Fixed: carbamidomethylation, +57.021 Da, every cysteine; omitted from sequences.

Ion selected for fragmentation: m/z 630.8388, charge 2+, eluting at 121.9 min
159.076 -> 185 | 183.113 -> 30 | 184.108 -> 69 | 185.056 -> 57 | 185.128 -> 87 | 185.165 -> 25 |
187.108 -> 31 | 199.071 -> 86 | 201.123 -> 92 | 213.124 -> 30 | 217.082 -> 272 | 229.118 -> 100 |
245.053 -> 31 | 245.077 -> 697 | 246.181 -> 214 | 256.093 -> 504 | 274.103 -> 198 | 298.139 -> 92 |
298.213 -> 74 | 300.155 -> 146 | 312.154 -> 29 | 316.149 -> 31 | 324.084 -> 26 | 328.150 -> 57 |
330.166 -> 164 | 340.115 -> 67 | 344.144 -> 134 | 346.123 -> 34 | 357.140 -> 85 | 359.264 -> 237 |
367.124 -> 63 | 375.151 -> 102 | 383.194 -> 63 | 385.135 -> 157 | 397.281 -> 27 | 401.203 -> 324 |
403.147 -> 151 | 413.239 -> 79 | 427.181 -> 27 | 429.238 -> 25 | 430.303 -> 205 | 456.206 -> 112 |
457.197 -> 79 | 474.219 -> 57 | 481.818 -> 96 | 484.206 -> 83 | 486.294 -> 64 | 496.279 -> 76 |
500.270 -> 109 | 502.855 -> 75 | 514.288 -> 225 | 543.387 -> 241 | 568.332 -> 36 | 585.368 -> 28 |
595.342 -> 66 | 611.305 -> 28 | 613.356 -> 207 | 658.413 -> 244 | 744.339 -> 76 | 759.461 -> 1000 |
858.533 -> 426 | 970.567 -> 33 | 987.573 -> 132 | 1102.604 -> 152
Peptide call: no peptide assigned
Measured neutral mass: 1259.663 Da

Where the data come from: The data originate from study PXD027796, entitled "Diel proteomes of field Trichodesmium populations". Field populations of the nitrogen-fixing cyanobacterium Trichodesmium were sampled over a diel cycle in the subtropical Atlantic to follow day-night oscillations of the proteome. Colonies were collected in biological triplicate at several time points, and the study asks how photosynthesis and nitrogen fixation can occur together during the day. Sample details: organism: Trichodesmium; material: colonies of mixed morphology; setting: open ocean surface, subtropical Atlantic; extract: SDS protein extract, tryptic digest. The protein sample was treated with trypsin for digestion. For these measurements the instrument was Q Exactive HF.